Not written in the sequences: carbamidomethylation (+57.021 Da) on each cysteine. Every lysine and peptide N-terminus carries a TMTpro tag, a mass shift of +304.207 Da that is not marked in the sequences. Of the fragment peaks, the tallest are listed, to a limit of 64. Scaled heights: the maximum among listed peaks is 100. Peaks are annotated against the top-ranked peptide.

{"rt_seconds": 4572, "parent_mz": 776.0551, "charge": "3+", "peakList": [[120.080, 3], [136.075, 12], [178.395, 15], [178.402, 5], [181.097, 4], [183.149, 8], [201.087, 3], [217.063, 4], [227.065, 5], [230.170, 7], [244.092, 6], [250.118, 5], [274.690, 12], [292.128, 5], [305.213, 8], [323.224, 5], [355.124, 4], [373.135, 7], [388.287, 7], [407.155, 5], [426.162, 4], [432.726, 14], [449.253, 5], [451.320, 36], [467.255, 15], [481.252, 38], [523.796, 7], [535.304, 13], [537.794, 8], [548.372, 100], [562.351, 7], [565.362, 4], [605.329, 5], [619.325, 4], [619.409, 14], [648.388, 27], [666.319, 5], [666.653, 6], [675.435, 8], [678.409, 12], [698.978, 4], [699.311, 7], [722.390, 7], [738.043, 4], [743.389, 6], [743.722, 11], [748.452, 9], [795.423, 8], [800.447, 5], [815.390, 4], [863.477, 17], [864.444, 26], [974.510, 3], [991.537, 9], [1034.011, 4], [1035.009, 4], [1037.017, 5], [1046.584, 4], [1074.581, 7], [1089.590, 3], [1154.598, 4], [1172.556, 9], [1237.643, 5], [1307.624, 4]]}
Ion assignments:
  136.075 imm(Y)
  201.087 EA internal
  244.092 QD internal
  274.690 y(2)++
  292.128 YQ internal
  305.213 intact tag
  355.124 QDE-H2O internal
  373.135 QDE internal
  407.155 YQD internal
  451.320 y(1)
  535.304 b(2)
  548.372 y(2)
  619.409 y(3)
  648.388 b(3)
  743.389 prec-H3PO4+++
  743.722 prec-H3PO4+++ M+1
  748.452 y(4)
  795.423 b(4)
  863.477 y(5)
  864.444 b(5)-H3PO4
  974.510 y(6)-NH3
  991.537 y(6)
  1074.581 b(7)-H3PO4
  1154.598 y(7)
  1172.556 b(7)
  1237.643 b(8)-H3PO4
Potential peptides:
- TEIM(ox)S(ph)PLYQDEAPK - 0.99
Modified residues: oxidation on M4 and phosphorylation on S5
Calculated monoisotopic mass: 2325.1461 Da
Precursor error: -1.1 ppm
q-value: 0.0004
Protein's organism: Homo sapiens
Stretches of unproven order: T1-E2, S5-L7

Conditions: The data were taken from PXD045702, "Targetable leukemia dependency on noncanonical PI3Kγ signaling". The sample material stems from Homo sapiens. Urea lysis, reduction/alkylation, LysC/trypsin digestion, TMTpro-18plex labelling, Fe-NTA phosphopeptide enrichment (mini-phos), StageTip desalting; nanoLC on Accucore C18 column, Orbitrap Fusion Lumos with FAIMSpro, high-resolution MS2. The sample: extract: phosphopeptide enrichment (Fe-NTA). Peptides were generated by digestion with trypsin. How were the spectra acquired? On Orbitrap Fusion Lumos, using HCD.